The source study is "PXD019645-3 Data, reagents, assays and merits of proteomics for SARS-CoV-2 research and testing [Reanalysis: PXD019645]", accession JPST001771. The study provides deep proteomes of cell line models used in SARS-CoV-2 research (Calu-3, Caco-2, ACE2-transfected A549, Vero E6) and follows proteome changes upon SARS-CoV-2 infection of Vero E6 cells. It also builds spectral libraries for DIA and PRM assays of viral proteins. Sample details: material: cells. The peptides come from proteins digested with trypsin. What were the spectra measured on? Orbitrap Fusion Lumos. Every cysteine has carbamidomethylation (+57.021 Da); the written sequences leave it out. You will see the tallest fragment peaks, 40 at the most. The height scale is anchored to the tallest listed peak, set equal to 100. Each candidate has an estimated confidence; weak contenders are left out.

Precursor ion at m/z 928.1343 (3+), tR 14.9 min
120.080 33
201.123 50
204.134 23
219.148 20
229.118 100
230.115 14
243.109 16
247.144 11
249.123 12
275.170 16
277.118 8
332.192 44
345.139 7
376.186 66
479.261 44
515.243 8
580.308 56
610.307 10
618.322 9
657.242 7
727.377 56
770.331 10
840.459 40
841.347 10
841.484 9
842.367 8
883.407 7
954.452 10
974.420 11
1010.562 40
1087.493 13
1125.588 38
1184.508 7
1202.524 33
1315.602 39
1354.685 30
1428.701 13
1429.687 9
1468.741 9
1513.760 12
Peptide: VEFVACGGSHSALLTQDGLLFTFGAGK, probability 99%
Mods: only the fixed ones
Precursor error: +0.5 ppm
Explained intensity: 84%
Bonds covered: 14 of 26
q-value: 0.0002
Assigned peaks: b2 229.118; b3 376.186; y6 580.308; y7 727.377; a2 201.123; y4 332.192; y5 479.261; y10 1010.562; y8 840.459; b13 1315.602; y11 1125.588; imm F 120.080; b12 1202.524; y13 1354.685; y2 204.134; internal-FV-CO 219.148; y3 275.170; internal-TQ 230.115; b14 1428.701; internal-FT 249.123; internal-FV 247.144; y12-H2O^2 618.322; internal-EF 277.118; b12-H2O 1184.508; internal-TQD 345.139